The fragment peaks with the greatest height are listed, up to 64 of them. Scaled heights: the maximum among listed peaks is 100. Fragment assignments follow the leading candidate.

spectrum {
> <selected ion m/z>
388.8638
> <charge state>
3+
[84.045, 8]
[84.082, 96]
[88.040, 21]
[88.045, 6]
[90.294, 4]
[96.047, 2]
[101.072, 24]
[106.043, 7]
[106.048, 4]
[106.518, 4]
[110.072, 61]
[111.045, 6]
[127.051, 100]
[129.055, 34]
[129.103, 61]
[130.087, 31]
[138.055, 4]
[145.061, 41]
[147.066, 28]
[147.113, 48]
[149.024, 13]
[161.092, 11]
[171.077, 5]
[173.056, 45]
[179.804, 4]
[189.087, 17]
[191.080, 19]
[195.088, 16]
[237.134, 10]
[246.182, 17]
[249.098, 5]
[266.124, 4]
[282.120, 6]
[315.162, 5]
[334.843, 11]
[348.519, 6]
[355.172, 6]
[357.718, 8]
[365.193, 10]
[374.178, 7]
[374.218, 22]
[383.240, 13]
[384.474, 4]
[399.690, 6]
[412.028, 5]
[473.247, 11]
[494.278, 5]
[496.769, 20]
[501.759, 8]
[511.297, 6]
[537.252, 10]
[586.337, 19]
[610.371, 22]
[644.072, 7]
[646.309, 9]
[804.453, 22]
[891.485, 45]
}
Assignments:
m/z 84.082: imm K-17
m/z 110.072: imm H
m/z 129.103: y1-18
m/z 147.113: y1
m/z 173.056: b2
m/z 891.485: y8
m/z 145.061: a2
m/z 130.087: y1-17
m/z 101.072: imm Q
m/z 374.218: y6^2+
m/z 610.371: y5
m/z 804.453: y7
m/z 88.040: imm D
m/z 496.769: y9^2+
m/z 246.182: y2
m/z 383.240: y3
m/z 365.193: internal-HVQ
m/z 84.045: imm Q-17
m/z 511.297: y4
m/z 282.120: internal-SGH
m/z 494.278: y4-17
Ranking:
#1 GDTSGHVQHVK [near certain]
Mods: none | Monoisotopic mass: 1163.5683 Da | Error: +1.1 ppm | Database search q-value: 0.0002 | Protein match: Phosphoribosyl-AMP cyclohydrolase (hisI, A0ABY3ZDQ1) | Position in protein: 72-82 | Protein's organism: Streptomyces rimosus | Measured neutral mass: 1163.570 Da

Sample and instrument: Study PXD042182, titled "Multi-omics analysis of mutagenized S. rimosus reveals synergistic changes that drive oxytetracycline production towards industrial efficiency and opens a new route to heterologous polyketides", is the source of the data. Sample source (organism): Streptomyces rimosus subsp. rimosus. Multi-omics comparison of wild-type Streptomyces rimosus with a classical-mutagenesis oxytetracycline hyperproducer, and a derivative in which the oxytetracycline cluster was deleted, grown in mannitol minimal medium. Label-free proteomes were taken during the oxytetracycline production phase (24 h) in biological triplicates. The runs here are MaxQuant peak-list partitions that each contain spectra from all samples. The sample: material: cells. The proteins underwent trypsin digestion. Instrument: Q Exactive HF. The software merged each recognised isotope cluster into one peak at charge 1.